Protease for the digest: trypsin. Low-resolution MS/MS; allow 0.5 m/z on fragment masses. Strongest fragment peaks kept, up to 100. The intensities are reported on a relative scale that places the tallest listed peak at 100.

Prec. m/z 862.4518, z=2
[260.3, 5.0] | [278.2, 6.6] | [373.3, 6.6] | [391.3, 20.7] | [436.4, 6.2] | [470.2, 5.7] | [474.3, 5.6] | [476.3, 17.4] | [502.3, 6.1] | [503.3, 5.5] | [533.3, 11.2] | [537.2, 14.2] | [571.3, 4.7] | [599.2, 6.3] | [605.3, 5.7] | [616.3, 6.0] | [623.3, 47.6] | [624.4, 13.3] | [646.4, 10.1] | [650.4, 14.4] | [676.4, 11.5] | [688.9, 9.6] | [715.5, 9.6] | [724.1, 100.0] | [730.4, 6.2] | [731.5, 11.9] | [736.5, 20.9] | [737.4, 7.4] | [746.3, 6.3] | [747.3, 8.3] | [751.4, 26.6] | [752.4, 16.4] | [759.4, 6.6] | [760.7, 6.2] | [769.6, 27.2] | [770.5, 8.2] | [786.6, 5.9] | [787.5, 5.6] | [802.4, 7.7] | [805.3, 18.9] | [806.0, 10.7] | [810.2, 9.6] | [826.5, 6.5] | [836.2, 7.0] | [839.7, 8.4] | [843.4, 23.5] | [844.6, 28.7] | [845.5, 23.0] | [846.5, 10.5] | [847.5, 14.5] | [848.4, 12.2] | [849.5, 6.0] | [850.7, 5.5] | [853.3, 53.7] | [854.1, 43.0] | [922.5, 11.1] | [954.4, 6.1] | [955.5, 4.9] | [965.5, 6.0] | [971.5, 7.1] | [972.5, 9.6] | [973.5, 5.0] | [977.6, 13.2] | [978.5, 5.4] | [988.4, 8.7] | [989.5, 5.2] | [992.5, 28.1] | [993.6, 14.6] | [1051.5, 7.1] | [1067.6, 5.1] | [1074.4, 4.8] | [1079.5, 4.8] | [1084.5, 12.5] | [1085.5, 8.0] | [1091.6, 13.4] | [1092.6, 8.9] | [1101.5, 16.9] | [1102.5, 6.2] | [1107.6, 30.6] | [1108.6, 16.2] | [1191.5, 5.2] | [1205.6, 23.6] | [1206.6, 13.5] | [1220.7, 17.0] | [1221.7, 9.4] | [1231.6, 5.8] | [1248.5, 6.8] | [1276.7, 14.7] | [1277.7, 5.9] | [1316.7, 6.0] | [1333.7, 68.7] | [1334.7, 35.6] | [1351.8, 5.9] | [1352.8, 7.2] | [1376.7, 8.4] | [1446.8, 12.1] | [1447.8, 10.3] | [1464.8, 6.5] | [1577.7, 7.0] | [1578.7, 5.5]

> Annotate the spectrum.
278.2 is b2+, 373.3 is b3-H2O+, 391.3 is b3+, 476.3 is y4+, 502.3 is b5-NH3+, 616.3 is b6-NH3+, 623.3 is y5+, 624.4 is y5+ M+1, 724.1 is y13++, 730.4 is b7-NH3+, 736.5 is y6+, 737.4 is y6+ M+1, 747.3 is b7+, 843.4 is b8-NH3+, 853.3 is parent-H2O++, 971.5 is b9-NH3+, 977.6 is y8+, 978.5 is y8+ M+1, 988.4 is b9+, 989.5 is b9+ M+1, 1084.5 is b10-NH3+, 1085.5 is b10-NH3+ M+1, 1091.6 is y9+, 1092.6 is y9+ M+1, 1101.5 is b10+, 1102.5 is b10+ M+1, 1205.6 is y10+, 1206.6 is y10+ M+1, 1231.6 is b11-NH3+, 1276.7 is y11+, 1277.7 is y11+ M+1, 1316.7 is y12-NH3+, 1333.7 is y12+, 1334.7 is y12+ M+1, 1446.8 is y13+, 1447.8 is y13+ M+1, 1464.8 is b13+, 1577.7 is b14+, 1578.7 is b14+ M+1

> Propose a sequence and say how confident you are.
NYIGANNIQIFTDIK
Estimated confidence: very high
Other contenders: none

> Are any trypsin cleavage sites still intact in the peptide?
No.

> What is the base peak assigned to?
The ion at m/z 724.1 is y13++, corresponding to the last 13 residues (IGANNIQIFTDIK), charge 2+.

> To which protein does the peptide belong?
BtpA family membrane complex biogenesis protein (A0A8W8JV69), residues 291 to 305; the same sequence is also encoded elsewhere (other genes: 1).